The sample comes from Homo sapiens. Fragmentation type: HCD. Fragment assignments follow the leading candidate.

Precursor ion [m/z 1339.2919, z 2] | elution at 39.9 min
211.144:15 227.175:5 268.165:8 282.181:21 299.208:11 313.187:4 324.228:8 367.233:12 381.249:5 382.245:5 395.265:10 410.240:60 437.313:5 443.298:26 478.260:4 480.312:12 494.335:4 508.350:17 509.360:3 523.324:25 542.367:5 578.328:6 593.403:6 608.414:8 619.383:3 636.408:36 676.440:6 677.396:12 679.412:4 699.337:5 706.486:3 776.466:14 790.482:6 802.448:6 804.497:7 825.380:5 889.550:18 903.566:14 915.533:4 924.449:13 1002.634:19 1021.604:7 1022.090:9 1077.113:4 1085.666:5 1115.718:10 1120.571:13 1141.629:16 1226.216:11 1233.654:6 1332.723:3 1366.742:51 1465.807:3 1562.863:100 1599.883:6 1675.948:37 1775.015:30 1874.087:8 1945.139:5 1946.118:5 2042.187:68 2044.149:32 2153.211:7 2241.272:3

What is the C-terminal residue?
K, lysine.

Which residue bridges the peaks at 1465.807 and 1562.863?
A difference of 97.056 is observed; it matches proline (P), residue mass 97.053.

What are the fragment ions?
internal LP (211.144); b2 (227.175); internal PAV (268.165); internal PLA (282.181); internal LAQ (313.187); b3 (324.228); internal PAVV (367.233); internal LPLA (395.265); internal PLAQ (410.240); b4 (437.313); y4 (443.298); b5 (508.350); y5 (542.367); internal PLAQPA (578.328); a6 (608.414); b6-17 (619.383); b6 (636.408); internal PEIMEV (699.337); y7 (802.448); b8 (804.497); b9 (903.566); y8 (915.533); b10 (1002.634); y20-17^2+ (1077.113); b11 (1115.718); y10 (1141.629); y23^2+ (1226.216); y12 (1366.742); y13 (1465.807); y14 (1562.863); y15 (1675.948); y16 (1775.015); y17 (1874.087); y19 (2042.187); y20-17 (2153.211); y21 (2241.272)

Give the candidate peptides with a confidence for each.
1. ILPLAQPAVVLPVPQPEIMEVPKAK (prob. 0.99)

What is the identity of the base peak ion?
The peak at m/z 1562.863 is the ion y14, which here means the last 14 residues (PVPQPEIMEVPKAK), charge 1+.

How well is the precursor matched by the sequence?
Calculated m/z: 1339.2899; error: +1.5 ppm.

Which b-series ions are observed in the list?
b2, b3, b4, b5, b6, b8, b9, b10 and b11.